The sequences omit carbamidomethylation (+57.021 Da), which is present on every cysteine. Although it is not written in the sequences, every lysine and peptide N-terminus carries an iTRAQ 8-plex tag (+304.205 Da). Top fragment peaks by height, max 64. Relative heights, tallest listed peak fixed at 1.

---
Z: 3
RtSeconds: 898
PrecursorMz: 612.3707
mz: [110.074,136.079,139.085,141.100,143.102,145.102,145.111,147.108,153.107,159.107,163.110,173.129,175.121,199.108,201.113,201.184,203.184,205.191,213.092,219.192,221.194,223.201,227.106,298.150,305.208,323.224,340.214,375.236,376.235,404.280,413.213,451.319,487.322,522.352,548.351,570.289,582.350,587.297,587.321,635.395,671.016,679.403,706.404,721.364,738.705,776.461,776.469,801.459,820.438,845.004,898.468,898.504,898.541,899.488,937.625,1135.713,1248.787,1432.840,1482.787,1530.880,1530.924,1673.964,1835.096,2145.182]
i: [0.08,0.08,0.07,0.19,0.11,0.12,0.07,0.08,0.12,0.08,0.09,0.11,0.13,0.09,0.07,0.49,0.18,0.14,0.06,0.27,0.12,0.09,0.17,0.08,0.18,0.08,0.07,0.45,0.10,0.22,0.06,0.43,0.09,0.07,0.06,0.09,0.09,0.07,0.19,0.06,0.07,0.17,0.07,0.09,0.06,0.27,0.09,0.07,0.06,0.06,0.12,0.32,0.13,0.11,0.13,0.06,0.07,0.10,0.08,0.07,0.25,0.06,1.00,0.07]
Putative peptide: VTKPTIPDSIR
Estimated probability: 0.99
Modified residues: only the fixed ones
Molecular formula: C68[13C]14H143N21[15N]2O23
Monoisotopic mass: 1834.1138 Da
Mass error: -12.8 ppm
Intensity explained: 20%
Bonds covered: 7 of 10
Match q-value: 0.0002
Neutral mass: 1834.090 Da
Residues the ladder does not order: T2-K3, P7-D8, S9-I10
Interpreted peaks: 375.236: y3, 898.504: y8, 404.280: b1, 587.321: y5, 175.121: y1, 937.625: b3, 570.289: y5-NH3, 487.322: b2-H2O, 801.459: y7, 1530.880: b9-NH3, 1135.713: b5

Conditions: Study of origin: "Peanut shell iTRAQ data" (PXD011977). The sample is from Arachis hypogaea. Experimental condition: run type: fraction series; material: shell; extract: high-pH reversed-phase peptide fraction; itraq channels: mixed treatment conditions. Digested with trypsin. The spectra were recorded on TripleTOF 5600.